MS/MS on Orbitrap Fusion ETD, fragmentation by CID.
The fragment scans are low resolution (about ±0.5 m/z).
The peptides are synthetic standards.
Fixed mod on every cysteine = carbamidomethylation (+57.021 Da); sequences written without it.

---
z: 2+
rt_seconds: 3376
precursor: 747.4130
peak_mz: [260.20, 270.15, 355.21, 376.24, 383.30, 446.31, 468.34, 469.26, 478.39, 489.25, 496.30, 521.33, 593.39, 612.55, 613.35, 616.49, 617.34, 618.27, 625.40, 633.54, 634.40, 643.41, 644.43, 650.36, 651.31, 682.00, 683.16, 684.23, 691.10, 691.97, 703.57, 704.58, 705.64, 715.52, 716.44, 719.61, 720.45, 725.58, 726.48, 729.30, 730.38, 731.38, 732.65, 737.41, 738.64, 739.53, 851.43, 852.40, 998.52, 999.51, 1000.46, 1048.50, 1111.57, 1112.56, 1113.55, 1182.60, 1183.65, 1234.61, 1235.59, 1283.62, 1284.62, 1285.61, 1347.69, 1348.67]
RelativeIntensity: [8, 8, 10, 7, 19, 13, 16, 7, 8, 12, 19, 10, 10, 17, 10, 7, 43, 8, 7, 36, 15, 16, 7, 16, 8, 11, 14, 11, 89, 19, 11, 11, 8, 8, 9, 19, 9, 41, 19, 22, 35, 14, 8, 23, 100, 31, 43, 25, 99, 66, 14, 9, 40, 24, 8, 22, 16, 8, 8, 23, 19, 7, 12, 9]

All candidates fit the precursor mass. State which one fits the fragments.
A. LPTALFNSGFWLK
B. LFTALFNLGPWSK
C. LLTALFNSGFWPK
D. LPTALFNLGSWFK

A, which is LPTALFNSGFWLK. Matched fragment ions of the b and y series: 17 for A, 3 for B, 3 for C and 11 for D.

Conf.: very high, 99%
Peak labels:
260.20 → y(2)
355.21 → a(4)
383.30 → b(4)
446.31 → y(3)
468.34 → a(5)
478.39 → b(5)-18
496.30 → b(5)
593.39 → y(4)
625.40 → b(6)-18
643.41 → b(6)
644.43 → b(6) isotope
650.36 → y(5)
651.31 → y(5) isotope
691.10 → y(12)(2+)
737.41 → y(6)
738.64 → p-18(2+)
851.43 → y(7)
852.40 → y(7) isotope
998.52 → y(8)
999.51 → y(8) isotope
1048.50 → b(10)
1111.57 → y(9)
1112.56 → y(9) isotope
1182.60 → y(10)
1183.65 → y(10) isotope
1234.61 → b(11)
1283.62 → y(11)
1284.62 → y(11) isotope
1347.69 → b(12)
1348.67 → b(12) isotope